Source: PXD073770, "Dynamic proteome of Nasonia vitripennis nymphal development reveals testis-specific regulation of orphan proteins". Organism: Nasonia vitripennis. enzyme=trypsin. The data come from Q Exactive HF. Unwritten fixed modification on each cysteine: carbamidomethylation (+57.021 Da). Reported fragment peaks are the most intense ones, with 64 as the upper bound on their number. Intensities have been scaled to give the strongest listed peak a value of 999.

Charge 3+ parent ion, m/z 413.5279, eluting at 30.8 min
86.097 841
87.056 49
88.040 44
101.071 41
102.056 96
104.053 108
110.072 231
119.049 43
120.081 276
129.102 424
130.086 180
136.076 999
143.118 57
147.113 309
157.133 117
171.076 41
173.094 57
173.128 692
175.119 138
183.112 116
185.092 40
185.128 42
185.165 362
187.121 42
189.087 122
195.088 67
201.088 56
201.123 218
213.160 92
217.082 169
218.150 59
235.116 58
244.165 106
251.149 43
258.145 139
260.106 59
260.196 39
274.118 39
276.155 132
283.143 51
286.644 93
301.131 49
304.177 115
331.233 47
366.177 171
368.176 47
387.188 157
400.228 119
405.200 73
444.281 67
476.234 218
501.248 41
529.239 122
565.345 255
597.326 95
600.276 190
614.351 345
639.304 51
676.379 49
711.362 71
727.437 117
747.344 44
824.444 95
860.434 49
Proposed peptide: DLHYAYAEEK, probability 0.99
Modified residues: none
Chemical formula: C56H79N13O19
Precursor error: +0.3 ppm
Backbone bonds with an ion: 7 of 9
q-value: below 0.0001
Protein: proteasome endopeptidase complex (A0A7M7T7S8)
Neutral mass: 1237.562 Da
Marked peaks:
imm. L/I	86.097
a1	88.040
imm. E	102.056
imm. H	110.072
y1-H2O	129.102
y1-NH3	130.086
imm. Y	136.076
y1	147.113
int AE-CO	173.094
int AE	201.088
a2	201.123
int LH	251.149
y2-H2O	258.145
y2	276.155
int HY	301.131
b3	366.177
y3-H2O	387.188
y3	405.200
y4	476.234
a4	501.248
b4	529.239
b5	600.276
y5	639.304